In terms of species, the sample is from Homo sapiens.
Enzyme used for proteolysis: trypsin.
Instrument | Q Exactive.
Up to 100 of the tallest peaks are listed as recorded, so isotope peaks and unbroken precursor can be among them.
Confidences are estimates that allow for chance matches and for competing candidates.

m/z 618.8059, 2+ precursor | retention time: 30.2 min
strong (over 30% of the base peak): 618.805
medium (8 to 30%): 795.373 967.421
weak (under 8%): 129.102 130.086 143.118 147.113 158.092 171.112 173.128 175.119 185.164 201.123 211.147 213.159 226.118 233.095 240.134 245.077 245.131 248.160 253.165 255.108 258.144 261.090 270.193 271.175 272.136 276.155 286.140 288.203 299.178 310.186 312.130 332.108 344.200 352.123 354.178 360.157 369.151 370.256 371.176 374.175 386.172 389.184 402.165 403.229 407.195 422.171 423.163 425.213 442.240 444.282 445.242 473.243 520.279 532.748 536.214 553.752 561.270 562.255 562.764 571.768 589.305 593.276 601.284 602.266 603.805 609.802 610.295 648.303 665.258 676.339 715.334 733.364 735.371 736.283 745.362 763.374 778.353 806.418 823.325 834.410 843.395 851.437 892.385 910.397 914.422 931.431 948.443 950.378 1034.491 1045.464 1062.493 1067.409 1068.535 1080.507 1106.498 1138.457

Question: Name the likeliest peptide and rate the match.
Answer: LRGDFSSANNR
Reliability: confident

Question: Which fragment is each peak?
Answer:
618.81 → p^2
967.42 → y9
795.37 → y7
610.30 → p-NH3^2
1062.49 → b10
1106.50 → y10-NH3
948.44 → b9
834.41 → b8
442.24 → b4
648.30 → y6
609.80 → p-H2O^2
763.37 → b7
806.42 → a8
910.40 → y8
553.75 → y10-NH3^2
561.27 → y5
253.17 → b2-NH3
745.36 → b7-H2O
589.31 → b5
676.34 → b6
175.12 → y1
1045.46 → b10-NH3
270.19 → b2
931.43 → b9-NH3
778.35 → y7-NH3
892.39 → y8-H2O
425.21 → b4-NH3
272.14 → y2-NH3
562.26 → y10^2
389.18 → y7-H2O^2
158.09 → y1-NH3
386.17 → y3-NH3
310.19 → b3-NH3

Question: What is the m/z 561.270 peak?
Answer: m/z 561.270 is identified as y5, representing the last 5 residues (SANNR), charge 1+.